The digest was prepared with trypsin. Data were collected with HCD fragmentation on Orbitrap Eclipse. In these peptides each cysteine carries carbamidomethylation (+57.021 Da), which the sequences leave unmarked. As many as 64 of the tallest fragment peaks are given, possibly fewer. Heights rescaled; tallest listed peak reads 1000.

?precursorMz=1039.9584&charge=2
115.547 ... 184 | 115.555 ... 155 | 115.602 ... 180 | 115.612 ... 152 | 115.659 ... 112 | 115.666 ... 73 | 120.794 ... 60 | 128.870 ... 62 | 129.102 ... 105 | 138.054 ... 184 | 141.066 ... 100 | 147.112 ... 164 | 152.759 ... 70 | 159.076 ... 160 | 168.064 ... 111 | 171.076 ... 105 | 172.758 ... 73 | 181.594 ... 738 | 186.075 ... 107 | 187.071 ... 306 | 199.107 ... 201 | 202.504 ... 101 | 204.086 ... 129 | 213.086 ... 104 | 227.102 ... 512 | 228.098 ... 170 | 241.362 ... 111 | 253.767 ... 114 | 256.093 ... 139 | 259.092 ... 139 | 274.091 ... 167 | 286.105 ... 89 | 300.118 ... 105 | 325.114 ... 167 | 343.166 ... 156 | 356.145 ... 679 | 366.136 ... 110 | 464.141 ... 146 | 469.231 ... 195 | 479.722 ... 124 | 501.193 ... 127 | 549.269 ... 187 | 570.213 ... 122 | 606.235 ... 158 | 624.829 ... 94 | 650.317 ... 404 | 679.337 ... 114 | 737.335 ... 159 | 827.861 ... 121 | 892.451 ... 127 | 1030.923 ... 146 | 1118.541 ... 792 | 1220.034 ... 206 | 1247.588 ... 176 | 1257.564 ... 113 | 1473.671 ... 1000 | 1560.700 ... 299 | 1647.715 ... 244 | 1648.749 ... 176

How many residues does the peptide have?
Its length is 19 residues.

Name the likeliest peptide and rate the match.
GESSASSPEEPEEITCLEK [99%]

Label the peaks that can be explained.
129.102: y1-H2O
147.112: y1
159.076: a2
187.071: b2
256.093: b3-H2O
356.145: internal-PEE
469.231: internal-PEEI
501.193: b6-H2O
549.269: y4
606.235: b7
650.317: y5
737.335: y12 2+
892.451: y7
1118.541: y9
1247.588: y10
1473.671: y12
1560.700: y13
1647.715: y14

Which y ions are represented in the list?
y1, y4, y5, y7, y9, y10, y12, y13 and y14.